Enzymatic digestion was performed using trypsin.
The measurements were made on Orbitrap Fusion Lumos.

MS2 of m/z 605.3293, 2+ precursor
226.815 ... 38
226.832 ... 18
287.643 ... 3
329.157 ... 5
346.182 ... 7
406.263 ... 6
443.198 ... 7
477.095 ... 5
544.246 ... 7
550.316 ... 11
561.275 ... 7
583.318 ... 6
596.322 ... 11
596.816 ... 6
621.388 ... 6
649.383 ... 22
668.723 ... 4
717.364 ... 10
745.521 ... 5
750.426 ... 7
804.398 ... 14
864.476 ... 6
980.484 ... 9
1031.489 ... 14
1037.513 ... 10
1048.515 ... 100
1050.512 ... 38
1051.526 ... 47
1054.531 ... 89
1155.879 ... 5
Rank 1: [TMTpro]-TSGVTNNGR
Certainty: 0.99
Chemical formula: C42[13C]7H85N15[15N]2O18; Calculated mass: 1208.6434 Da; Error: +0.5 ppm; Backbone bonds with an ion: 6 of 8; Observed mass: 1208.644 Da; Stretches of unproven order: N7-R9
Annotation: 649.383: b4, 804.398: y8, 596.322: prec-H2O 2+, 550.316: b3, 717.364: y7, 346.182: y3, 561.275: y5, 443.198: y4-NH3, 544.246: y5-NH3, 750.426: b5, 596.816: prec-NH3 2+, 864.476: b6, 621.388: a4, 406.263: b1, 329.157: y3-NH3